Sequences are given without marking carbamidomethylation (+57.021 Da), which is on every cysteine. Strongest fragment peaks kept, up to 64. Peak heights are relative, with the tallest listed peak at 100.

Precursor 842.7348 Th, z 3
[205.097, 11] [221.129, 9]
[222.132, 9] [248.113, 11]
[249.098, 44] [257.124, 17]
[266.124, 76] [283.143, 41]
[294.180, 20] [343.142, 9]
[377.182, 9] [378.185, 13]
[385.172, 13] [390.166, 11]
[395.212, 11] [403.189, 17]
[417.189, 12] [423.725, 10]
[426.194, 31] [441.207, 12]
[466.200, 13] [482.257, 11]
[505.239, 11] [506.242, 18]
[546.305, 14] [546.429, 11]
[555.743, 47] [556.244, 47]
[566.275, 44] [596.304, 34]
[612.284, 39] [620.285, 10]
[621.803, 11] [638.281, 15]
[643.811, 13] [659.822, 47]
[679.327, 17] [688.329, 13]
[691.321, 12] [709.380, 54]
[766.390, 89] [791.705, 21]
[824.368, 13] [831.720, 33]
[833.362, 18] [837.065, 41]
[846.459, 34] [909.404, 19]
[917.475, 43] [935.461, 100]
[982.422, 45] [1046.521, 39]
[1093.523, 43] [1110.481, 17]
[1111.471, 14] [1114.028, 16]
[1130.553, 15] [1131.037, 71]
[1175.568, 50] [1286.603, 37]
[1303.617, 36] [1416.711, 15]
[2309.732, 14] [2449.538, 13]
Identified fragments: y(2) (294.180) | y(4) (482.257) | y(5) (596.304) | y(6) (709.380) | y(7) (846.459) | y(7)^2 (423.725) | y(8) (917.475) | y(9) (1046.521) | y(10) (1175.568) | y(11) (1303.617) | y(12) (1416.711) | y(19)^2 (1131.037) | b(2) (266.124) | b(3) (403.189) | b(7)^2 (426.194) | b(8) (982.422) | b(9) (1110.481) | b(9)^2 (555.743) | b(10)^2 (612.284) | b(15)^2 (909.404) | y(11)-NH3 (1286.603) | y(11)-NH3^2 (643.811) | b(2)-H2O (248.113) | b(2)-NH3 (249.098) | b(3)-H2O (385.172) | b(7)-H2O (833.362) | b(7)-H2O^2 (417.189) | parent-NH3^3 (837.065) | b(9)^2+i (556.244)
Peptide call: HQHFDSVMQLQEEAHLNTSFK
Probability: 99%
Formula: C110H164N32O35S | Calculated mass: 2525.1758 Da | Error: +2.7 ppm | Matched intensity: 55% | Bond coverage: 14 of 20 | Species: Homo sapiens | Measured neutral mass: 2525.183 Da

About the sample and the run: The sample was taken from Homo sapiens. Note that fragmentation was by HCD.